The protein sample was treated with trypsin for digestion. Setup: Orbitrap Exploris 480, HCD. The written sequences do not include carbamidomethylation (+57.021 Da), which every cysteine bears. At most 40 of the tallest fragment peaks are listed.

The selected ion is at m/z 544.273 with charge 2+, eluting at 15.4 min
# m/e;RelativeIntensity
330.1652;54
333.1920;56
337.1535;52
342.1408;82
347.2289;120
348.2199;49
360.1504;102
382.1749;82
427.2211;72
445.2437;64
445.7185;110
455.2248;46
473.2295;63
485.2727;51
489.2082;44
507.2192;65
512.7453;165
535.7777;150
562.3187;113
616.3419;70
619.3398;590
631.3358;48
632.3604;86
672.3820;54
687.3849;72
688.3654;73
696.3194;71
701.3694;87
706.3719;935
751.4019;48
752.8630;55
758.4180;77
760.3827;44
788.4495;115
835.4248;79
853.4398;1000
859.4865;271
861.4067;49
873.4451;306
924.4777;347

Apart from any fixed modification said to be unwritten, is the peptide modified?
No, none.

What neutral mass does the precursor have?
Mass (neutral) 1086.531 Da, computed as (m/z − 1.00728) × 2.

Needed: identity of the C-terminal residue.
Lysine, K.

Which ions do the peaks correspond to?
y3 at 347.2289, b3 at 382.1749, y9^2 at 427.2211, y6 at 562.3187, y7 at 619.3398, y8-H2O at 688.3654, y8 at 706.3719, y9-H2O at 835.4248, y9 at 853.4398, y10 at 924.4777

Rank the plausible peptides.
1. YAFSGGSAISK (secure)

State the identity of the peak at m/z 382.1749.
m/z 382.1749 is due to b3, that is, the first 3 residues (YAF), charge 1+.

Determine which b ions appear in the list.
b3.